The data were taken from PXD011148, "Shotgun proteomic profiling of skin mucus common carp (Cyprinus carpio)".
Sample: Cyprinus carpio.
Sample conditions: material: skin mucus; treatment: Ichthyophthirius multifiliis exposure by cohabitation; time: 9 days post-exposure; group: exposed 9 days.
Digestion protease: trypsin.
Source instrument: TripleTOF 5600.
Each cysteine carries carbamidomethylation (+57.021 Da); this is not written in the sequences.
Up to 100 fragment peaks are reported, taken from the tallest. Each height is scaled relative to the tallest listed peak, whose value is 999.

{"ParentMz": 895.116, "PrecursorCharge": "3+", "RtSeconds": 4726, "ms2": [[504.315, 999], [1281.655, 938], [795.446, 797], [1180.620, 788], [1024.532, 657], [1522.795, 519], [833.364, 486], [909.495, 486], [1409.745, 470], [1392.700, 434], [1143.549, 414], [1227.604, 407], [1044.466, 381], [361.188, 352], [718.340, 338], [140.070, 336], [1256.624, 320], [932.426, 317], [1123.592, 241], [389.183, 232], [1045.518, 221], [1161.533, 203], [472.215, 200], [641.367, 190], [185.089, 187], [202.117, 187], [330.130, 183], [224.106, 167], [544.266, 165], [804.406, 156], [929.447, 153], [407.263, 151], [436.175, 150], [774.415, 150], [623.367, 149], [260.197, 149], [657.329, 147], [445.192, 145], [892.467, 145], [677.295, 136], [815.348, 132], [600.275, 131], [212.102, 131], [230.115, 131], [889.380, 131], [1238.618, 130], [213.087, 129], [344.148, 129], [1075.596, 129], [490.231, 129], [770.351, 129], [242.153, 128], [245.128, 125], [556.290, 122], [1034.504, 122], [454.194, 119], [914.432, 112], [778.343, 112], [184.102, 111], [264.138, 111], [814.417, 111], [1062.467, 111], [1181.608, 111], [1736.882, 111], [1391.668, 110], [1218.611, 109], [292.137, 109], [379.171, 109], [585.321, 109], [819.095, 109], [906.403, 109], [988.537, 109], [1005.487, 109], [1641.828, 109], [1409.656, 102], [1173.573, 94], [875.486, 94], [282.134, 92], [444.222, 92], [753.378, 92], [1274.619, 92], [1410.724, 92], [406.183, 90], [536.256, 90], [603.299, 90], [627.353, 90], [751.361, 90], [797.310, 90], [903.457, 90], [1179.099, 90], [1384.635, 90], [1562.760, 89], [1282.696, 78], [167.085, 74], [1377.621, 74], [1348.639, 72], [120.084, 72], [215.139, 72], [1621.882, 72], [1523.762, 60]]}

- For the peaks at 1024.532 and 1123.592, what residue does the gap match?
  The peaks are 99.060 apart, matching valine (V) with residue mass 99.068.

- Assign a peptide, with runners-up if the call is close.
  QTPSGFTLDDVIQTGVDNPGHPFIK
Est. probability: 0.99

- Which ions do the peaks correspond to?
  y2 +IK 260.20, y3 +F 407.26, y4 +P 504.32, y5 +H 641.37, y7 +PG 795.45, y8 +N 909.50, y9 +D 1024.53, y10 +V 1123.59, y11 +G 1180.62, y12 +T 1281.66, y13 +Q 1409.75, y14 +I 1522.80, y15 +V 1621.88, y16 +D 1736.88, y22(2+) 1179.10, y23(2+) +P 1227.60, b2 +QT 230.12, b10 1062.47, b11 +V 1161.53, b12 +I 1274.62, y8-NH3 892.47, y13-NH3 1392.70, y14-NH3(2+) 753.38, y23-H2O(2+) 1218.61, b2-H2O 212.10, b2-NH3 213.09, b5-NH3 454.19, b6-H2O 600.28, b8-H2O 814.42, b9-H2O 929.45, b10-H2O 1044.47, b11-H2O 1143.55, b12-H2O 1256.62, b16-H2O 1641.83, a2 202.12, int. TL 215.14, int. PF 245.13, int. PGH 292.14, int. DDV 330.13, int. PSGF 389.18, int. NPGH 406.18, int. TLDD 445.19, int. PSGFT 490.23, int. PGHPF 536.26

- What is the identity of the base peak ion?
  The peak at m/z 504.315 is assigned to y4, which represents the last 4 residues (PFIK), charge 1+.

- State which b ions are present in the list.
  b2, b10, b11 and b12.

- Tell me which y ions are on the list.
  y2, y3, y4, y5, y7, y8, y9, y10, y11, y12, y13, y14, y15, y16, y22 and y23.